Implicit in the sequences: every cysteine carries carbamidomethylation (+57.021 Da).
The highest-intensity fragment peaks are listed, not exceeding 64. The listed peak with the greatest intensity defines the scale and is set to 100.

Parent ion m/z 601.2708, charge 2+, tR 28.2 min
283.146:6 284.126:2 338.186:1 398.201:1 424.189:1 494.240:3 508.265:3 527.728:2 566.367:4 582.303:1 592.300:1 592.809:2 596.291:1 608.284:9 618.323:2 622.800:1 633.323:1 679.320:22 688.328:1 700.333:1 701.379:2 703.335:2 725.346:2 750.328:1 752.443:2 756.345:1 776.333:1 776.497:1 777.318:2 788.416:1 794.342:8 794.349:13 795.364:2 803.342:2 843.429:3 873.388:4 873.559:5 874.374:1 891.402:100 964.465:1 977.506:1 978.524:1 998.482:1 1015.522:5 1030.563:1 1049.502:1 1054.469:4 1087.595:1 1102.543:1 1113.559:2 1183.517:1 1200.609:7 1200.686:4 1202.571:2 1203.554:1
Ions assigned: [(283.15, "a2"), (284.13, "int. PDA"), (494.24, "y4"), (608.28, "y5"), (679.32, "y6"), (776.33, "y7-H2O"), (777.32, "b7-H2O"), (794.35, "y7"), (873.39, "y8-H2O"), (874.37, "y8-NH3"), (891.40, "y8"), (1054.47, "y9")]
Likeliest peptide: FYPDANSTMR [0.99]
Modified residues: none
Molecular formula: C52H76N14O17S
Calculated mass: 1200.5234 Da
Mass error: +3.1 ppm
Intensity explained: 66%
Bond coverage: 6 of 9
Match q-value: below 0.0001

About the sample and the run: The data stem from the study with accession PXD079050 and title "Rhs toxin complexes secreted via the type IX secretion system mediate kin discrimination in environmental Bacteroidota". Species: Chryseobacterium nematophagum. Experimental condition: material: culture supernatant (secreted proteins); time: overnight culture; extract: TCA precipitation. Proteins were cut into peptides with trypsin. Mass spectrometer: timsTOF HT.